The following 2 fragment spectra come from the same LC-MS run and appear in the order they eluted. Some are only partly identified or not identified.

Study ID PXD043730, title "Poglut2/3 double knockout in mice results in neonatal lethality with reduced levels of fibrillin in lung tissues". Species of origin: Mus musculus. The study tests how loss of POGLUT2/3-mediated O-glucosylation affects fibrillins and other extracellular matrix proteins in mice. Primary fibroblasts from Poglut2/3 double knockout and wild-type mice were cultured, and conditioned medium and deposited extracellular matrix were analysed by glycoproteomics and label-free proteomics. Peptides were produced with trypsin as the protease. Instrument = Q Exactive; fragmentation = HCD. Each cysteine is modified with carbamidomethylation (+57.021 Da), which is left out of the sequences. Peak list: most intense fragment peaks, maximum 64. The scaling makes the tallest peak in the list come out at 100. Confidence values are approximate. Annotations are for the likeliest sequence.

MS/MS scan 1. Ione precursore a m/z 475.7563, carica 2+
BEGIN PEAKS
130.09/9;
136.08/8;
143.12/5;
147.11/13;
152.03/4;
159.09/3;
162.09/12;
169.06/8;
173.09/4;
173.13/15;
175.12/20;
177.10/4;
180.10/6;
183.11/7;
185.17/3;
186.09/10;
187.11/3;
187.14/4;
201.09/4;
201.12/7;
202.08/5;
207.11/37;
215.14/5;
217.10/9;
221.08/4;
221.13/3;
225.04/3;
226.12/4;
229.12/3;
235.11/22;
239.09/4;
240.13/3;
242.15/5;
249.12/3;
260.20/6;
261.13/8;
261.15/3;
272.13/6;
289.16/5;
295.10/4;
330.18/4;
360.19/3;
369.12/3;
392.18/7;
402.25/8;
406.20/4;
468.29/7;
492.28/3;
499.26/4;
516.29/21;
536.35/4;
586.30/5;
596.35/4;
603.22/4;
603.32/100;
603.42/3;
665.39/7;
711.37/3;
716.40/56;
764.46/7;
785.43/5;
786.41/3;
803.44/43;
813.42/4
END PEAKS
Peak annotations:
147.11 → y1+
260.20 → y2+
716.40 → y6+
803.44 → y7+
235.11 → b2+
130.09 → y1-NH3+
785.43 → y7-H2O+
786.41 → y7-NH3+
217.10 → b2-H2O+
207.11 → a2+
First choice: FSGQDRLK - 0.50

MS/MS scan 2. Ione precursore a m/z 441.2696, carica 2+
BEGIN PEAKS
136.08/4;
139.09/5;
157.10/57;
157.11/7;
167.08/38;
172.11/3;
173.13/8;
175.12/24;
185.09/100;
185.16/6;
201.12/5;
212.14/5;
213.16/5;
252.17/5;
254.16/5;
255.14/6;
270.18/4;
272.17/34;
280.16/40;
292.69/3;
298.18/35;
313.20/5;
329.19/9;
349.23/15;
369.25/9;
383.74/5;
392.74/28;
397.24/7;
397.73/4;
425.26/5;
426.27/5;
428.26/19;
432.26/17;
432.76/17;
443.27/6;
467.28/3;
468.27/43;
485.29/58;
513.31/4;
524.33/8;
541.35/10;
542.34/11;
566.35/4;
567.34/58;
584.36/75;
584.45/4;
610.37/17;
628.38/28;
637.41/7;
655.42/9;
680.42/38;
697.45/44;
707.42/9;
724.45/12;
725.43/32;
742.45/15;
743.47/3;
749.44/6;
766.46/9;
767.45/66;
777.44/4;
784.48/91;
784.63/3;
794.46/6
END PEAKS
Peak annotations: no ion series assigned
First choice: no peptide assigned